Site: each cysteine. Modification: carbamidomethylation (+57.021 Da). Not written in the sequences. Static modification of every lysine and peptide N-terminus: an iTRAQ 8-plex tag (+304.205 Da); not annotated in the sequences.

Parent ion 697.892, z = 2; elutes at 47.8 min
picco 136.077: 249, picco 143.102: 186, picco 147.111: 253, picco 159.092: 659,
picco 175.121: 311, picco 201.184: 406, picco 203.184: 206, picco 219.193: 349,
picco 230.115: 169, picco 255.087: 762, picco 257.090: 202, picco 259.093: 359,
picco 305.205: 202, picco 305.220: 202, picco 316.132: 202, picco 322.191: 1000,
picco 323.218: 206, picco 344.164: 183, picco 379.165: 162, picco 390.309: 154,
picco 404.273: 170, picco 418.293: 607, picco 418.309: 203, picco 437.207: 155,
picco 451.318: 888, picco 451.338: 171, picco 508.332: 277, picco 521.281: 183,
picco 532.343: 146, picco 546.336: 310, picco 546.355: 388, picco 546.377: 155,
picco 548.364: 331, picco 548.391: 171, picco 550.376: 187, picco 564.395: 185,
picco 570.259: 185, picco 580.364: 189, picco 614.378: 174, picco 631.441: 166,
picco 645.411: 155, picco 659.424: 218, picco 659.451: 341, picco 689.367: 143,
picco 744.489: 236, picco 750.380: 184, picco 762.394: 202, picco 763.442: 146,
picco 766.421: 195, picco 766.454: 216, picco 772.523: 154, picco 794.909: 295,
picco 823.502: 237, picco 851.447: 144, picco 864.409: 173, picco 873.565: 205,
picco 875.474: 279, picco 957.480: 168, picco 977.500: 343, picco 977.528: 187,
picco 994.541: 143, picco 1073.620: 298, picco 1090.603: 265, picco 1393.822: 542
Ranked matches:
#1 LLNVVDDFR	99%
Modified residues: only the fixed ones; Formula: C56[13C]7H103N16[15N]O18; Theoretical neutral mass: 1393.7872 Da; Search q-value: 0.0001; Source protein: CG-1 domain-containing protein (Ahy_A10g050816, A0A445BAK6); Location: 1051-1059; Organism: Arachis hypogaea
Assignments: 175.121 y1 | 322.191 y2 | 437.207 y3 | 750.380 y6 | 864.409 y7 | 977.500 y8 | 418.293 b1 | 645.411 b3 | 744.489 b4 | 1073.620 b7 | 390.309 a1

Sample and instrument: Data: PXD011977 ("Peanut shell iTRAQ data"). Sample source (organism): Arachis hypogaea. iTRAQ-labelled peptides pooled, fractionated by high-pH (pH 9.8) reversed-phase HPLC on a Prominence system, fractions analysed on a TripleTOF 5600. Conditions of this sample: run type: fraction series; material: shell; extract: high-pH reversed-phase peptide fraction; itraq channels: mixed treatment conditions. The digesting enzyme was trypsin. The measurements were made on TripleTOF 5600.